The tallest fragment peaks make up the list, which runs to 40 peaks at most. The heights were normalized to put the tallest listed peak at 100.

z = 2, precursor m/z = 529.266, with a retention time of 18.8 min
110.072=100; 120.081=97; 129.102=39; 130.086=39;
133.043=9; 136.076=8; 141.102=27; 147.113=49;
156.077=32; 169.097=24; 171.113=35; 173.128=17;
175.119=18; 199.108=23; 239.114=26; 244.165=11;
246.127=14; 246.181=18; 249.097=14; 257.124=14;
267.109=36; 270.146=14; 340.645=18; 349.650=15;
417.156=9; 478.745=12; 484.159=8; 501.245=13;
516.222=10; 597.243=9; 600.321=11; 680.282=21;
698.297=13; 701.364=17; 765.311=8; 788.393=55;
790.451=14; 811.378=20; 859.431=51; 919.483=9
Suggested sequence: TPASTVYYR 99%
Calculated mass: 1056.5240 Da
Share of listed intensity explained: 25%
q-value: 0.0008
Observed mass: 1056.517 Da
Termini: one end was not made by the enzyme
Fragment assignments:
175.119,y1 +R
501.245,y3 +YY
701.364,y5 +TV
788.393,y6 +S
859.431,y7 +A
478.745,y8++ +P
199.108,b2 +TP
270.146,b3 +A
171.113,a2
136.076,immonium Y

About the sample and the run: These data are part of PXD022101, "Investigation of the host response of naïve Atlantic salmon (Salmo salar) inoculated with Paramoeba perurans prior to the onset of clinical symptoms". The sample material stems from Salmo salar. Sample details: material: blood serum. Proteolytic enzyme: trypsin. Recorded with HCD fragmentation (instrument: Q Exactive).